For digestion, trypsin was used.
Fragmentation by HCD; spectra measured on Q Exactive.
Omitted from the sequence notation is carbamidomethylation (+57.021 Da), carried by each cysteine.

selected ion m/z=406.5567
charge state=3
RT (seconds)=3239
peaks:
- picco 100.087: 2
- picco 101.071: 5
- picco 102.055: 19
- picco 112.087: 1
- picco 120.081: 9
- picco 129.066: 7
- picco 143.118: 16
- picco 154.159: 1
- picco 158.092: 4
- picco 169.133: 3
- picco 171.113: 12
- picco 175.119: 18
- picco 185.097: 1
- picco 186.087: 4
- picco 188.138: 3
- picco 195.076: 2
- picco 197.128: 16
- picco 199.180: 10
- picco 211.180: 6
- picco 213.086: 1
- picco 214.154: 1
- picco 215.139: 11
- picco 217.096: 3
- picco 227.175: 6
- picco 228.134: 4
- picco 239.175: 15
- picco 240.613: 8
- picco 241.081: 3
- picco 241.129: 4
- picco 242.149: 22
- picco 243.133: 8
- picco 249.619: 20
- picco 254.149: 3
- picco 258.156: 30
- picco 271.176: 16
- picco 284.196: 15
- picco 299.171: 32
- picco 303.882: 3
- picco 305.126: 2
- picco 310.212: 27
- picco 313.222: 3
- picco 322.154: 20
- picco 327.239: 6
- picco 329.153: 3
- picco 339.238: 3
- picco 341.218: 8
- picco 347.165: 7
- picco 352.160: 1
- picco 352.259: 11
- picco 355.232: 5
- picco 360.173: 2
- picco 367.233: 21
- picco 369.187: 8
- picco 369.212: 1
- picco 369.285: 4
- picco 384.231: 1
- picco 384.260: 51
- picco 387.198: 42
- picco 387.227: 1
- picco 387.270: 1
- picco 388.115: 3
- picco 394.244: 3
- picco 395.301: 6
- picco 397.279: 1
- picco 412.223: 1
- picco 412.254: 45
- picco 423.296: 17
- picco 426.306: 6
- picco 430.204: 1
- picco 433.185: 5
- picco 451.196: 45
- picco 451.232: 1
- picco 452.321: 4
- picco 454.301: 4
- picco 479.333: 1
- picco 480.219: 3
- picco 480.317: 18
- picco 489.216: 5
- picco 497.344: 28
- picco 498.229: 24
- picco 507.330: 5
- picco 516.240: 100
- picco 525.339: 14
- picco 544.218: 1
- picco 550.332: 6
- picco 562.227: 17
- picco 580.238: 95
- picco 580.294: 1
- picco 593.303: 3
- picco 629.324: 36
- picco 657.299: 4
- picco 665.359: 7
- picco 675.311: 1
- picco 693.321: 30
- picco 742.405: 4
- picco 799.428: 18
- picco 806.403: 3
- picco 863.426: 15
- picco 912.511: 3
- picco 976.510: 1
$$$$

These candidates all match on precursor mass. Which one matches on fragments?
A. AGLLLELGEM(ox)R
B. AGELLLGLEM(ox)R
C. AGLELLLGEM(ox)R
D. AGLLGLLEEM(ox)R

(D)

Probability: 0.99
Identified fragments: 101.071 -> a2, 102.055 -> imm(E), 112.087 -> imm(R-NH3), 129.066 -> b2, 158.092 -> y1-NH3, 175.119 -> y1, 214.154 -> a3, 217.096 -> y3-H2O^2, 242.149 -> b3, 258.156 -> y2-CH4SO, 284.196 -> int GLL, 305.126 -> y2-NH3, 322.154 -> y2, 327.239 -> a4, 341.218 -> int GLLG, 347.165 -> y5^2, 355.232 -> b4, 384.260 -> a5, 387.198 -> y3-CH4SO, 394.244 -> b5-H2O, 397.279 -> int LLGL, 412.254 -> b5, 433.185 -> y3-H2O, 451.196 -> y3, 497.344 -> a6, 507.330 -> b6-H2O, 516.240 -> y4-CH4SO, 525.339 -> b6, 562.227 -> y4-H2O, 580.238 -> y4, 629.324 -> y5-CH4SO, 675.311 -> y5-H2O, 693.321 -> y5, 742.405 -> y6-CH4SO, 799.428 -> y7-CH4SO, 806.403 -> y6, 863.426 -> y7, 912.511 -> y8-CH4SO, 976.510 -> y8